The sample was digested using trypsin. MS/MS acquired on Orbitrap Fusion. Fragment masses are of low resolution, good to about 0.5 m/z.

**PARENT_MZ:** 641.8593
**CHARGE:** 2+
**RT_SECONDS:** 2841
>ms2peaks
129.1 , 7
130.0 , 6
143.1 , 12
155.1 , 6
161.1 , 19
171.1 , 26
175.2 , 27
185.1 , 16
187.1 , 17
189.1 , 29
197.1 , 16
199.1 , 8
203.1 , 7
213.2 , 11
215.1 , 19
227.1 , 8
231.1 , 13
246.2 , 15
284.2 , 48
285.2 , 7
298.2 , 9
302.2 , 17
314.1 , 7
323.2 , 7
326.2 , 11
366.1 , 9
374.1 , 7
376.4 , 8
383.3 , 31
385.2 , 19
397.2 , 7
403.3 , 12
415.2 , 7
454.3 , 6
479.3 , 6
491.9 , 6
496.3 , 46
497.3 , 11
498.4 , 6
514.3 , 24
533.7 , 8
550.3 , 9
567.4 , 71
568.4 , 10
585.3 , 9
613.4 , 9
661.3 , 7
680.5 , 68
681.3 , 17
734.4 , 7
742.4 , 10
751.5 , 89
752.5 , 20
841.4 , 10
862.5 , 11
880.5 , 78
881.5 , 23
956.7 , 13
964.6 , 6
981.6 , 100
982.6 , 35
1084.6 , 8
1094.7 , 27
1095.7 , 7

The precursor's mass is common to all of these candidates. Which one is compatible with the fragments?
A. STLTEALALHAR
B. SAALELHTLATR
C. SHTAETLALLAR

Answer: A

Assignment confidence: firm
Peak annotations:
175.2,y1
246.2,y2
383.3,y3
496.3,y4
567.4,y5
680.5,y6
751.5,y7
376.4,y7++
880.5,y8
981.6,y9
1094.7,y10
189.1,b2
302.2,b3
403.3,b4
366.1,y3-NH3
479.3,y4-NH3
550.3,y5-NH3
734.4,y7-NH3
862.5,y8-H2O
964.6,y9-NH3
171.1,b2-H2O
284.2,b3-H2O
385.2,b4-H2O
514.3,b5-H2O
585.3,b6-H2O
161.1,a2
497.3,y4 iso1
568.4,y5 iso1
681.3,y6 iso1
752.5,y7 iso1
881.5,y8 iso1
982.6,y9 iso1
1095.7,y10 iso1